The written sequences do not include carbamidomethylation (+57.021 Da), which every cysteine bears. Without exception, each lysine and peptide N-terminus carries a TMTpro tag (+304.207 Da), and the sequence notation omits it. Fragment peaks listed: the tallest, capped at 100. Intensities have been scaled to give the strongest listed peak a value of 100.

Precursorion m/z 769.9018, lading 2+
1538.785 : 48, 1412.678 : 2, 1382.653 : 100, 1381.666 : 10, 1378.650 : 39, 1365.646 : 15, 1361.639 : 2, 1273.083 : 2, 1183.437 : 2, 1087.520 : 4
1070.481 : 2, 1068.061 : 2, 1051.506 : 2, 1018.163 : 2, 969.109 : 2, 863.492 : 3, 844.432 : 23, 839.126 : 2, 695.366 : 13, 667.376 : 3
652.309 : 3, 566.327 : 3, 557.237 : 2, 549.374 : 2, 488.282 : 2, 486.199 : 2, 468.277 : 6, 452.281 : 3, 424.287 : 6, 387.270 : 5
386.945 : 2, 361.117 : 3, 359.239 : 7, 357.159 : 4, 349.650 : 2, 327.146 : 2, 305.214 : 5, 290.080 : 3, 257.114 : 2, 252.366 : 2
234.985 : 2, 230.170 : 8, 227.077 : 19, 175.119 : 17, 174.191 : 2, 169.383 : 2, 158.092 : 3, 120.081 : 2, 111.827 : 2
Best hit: FNEPVCEALR
Probability: 99%
Formula: C61[13C]7H108N16[15N]2O20S; Matched intensity: 38%; Bond coverage: 6 of 9; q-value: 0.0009; Residues whose order the peaks leave open: P4-C6, A8-L9
Fragment ions:
120.081,immonium F
158.092,y1-NH3
175.119,y1
305.214,cleaved tag
357.159,int PVC
359.239,y3
361.117,int CEA
424.287,a1
452.281,b1
486.199,int EPVC
488.282,y4
557.237,int PVCEA
566.327,b2
667.376,a3
695.366,b3
844.432,y7
1087.520,y9
1538.785,parent

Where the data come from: Proteins were cut into peptides with trypsin. Measured on Orbitrap Exploris 480. Where isotope peaks gave a fragment's charge, it was converted to its singly charged m/z.